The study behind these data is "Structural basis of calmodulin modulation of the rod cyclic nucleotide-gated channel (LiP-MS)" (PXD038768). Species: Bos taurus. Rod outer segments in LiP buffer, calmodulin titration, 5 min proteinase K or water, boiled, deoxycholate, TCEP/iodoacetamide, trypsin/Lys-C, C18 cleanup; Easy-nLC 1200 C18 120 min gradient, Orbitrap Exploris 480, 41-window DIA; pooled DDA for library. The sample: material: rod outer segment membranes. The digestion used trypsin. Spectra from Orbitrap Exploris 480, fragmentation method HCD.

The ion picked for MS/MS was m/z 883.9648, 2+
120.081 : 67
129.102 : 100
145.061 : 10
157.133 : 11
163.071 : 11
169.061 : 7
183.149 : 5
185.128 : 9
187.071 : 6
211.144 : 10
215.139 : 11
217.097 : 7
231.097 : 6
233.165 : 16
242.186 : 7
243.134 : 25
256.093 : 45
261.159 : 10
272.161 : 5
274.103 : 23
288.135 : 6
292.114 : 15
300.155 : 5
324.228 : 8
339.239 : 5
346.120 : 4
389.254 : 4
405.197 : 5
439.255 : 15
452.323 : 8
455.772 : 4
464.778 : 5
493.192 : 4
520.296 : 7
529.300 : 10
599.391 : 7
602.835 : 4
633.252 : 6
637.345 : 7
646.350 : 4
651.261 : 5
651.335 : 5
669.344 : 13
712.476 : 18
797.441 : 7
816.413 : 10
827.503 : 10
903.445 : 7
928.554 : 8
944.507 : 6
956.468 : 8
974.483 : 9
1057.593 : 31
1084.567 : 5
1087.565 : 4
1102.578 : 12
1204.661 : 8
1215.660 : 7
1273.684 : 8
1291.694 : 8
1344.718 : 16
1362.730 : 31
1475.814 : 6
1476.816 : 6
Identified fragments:
* 120.081 = F immonium
* 1057.593 = b9+
* 1362.730 = b12+
* 243.134 = internal-IE
* 274.103 = y3-H2O+
* 712.476 = b6+
* 233.165 = a2+
* 1344.718 = b12-H2O+
* 439.255 = internal-PLID
* 292.114 = y3+
* 669.344 = internal-PLIDTE
* 157.133 = internal-AI-CO
* 215.139 = internal-IE-CO
* 163.071 = y2+
* 211.144 = internal-PL
* 827.503 = b7+
* 145.061 = y2-H2O+
* 261.159 = b2+
* 529.300 = b9++
* 185.128 = internal-AI
* 1273.684 = b11-H2O+
* 928.554 = b8+
* 324.228 = internal-PLI
* 1204.661 = b10+
* 452.323 = internal-LKPL
* 1291.694 = b11+
* 520.296 = b9-H2O++
* 637.345 = b11-H2O++
* 169.061 = internal-EG-H2O
* 242.186 = internal-LK
* 599.391 = b5+
* 1476.816 = b13+ iso1
* 231.097 = internal-TE
* 1475.814 = b13+
* 187.071 = internal-EG
* 272.161 = internal-SAI
* 300.155 = internal-IEG
* 183.149 = internal-PL-CO
* 405.197 = y4+
* 339.239 = internal-LKP
* 464.778 = b8++
* 389.254 = b3+
* 646.350 = b11++
* 602.835 = b10++
* 455.772 = b8-H2O++
* 493.192 = internal-DTEF
Leading candidate: FLKPLIDTEFSAIEGS
Match confidence: 99%
Modifications: none | Chemical formula: C82H127N17O26 | Error: +0.7 ppm | Share of listed intensity explained: 67% | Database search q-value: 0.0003 | Taxon: Bos taurus | Cleavage: one end was not made by the enzyme | Residues the ladder does not order: F1-L2, P4-L5, G15-S16